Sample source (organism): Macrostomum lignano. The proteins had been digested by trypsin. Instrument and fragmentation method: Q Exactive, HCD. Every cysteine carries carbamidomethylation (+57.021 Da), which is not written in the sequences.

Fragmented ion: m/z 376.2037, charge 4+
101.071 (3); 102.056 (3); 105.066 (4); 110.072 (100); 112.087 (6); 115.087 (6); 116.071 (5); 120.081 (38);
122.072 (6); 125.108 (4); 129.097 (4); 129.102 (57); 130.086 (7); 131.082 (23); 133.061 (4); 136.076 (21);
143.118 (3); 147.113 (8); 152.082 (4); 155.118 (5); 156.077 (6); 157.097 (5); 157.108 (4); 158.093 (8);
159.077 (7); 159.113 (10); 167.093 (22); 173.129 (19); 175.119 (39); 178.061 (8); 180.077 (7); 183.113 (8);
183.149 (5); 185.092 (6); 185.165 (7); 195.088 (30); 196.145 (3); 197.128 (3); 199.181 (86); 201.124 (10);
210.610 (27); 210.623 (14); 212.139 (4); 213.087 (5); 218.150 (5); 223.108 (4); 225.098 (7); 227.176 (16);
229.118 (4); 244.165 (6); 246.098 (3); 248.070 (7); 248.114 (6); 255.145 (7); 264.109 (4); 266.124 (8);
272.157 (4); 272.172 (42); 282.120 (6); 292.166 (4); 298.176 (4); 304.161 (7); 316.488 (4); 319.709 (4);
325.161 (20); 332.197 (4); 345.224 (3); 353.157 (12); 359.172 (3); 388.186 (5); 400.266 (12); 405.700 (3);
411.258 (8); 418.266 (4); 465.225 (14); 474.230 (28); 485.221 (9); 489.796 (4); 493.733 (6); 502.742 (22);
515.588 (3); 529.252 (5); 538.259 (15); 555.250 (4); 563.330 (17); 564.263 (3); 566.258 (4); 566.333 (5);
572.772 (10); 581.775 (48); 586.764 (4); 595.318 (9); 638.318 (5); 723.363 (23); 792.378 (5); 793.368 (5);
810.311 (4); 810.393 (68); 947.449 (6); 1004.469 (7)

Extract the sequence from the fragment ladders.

Precursor m/z 376.2037 at 4+ works out to 1500.786 Da neutral mass.

y series, C-terminal end first, starting from the mass of water plus a proton (19.018):
y1 175.119: +156.101 = R
y2 272.172: +97.053 = P
y3 400.266: +128.094 = K
y4 563.330: +163.064 = Y
y5 723.363: +160.033 = C(+57.02)
y6 810.393: +87.030 = S
y7 947.449: +137.056 = H
y8 1004.469: +57.020 = G
Final y -> MH+: 497.32 = a gap that this step does not resolve

These steps get as far as <497.32>GHSCYKPR, leaving the gaps open.

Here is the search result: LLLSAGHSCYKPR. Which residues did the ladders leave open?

The gap of 497.32 is LLLSA, calculated 497.321.
Peptide mass: 1500.787 Da (calculated).

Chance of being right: 99%
Annotated peaks: 110.072 imm H, 112.087 imm R-NH3, 131.082 SA-CO internal, 136.076 imm Y, 157.108 y1-H2O, 158.093 y1-NH3, 159.077 SA internal, 167.093 GH-CO internal, 173.129 LS-CO internal, 175.119 y1, 183.113 LS-H2O internal, 195.088 GH internal, 199.181 a2, 201.124 LS internal, 225.098 HS internal, 227.176 b2, 248.070 SC internal, 255.145 y2-NH3, 264.109 GHS-H2O internal, 266.124 AGH internal, 272.172 y2, 282.120 GHS internal, 292.166 YK internal, 316.488 y7(3+), 353.157 SAGH internal, 359.172 y9(3+), 388.186 y10(3+), 400.266 y3, 405.700 y6(2+), 465.225 y7-H2O(2+), 474.230 y7(2+), 493.733 y8-H2O(2+), 502.742 y8(2+), 529.252 y9-H2O(2+), 538.259 y9(2+), 563.330 y4, 572.772 y10-H2O(2+), 581.775 y10(2+), 638.318 y11(2+), 723.363 y5, 792.378 y6-H2O, 793.368 y6-NH3, 810.393 y6, 947.449 y7, 1004.469 y8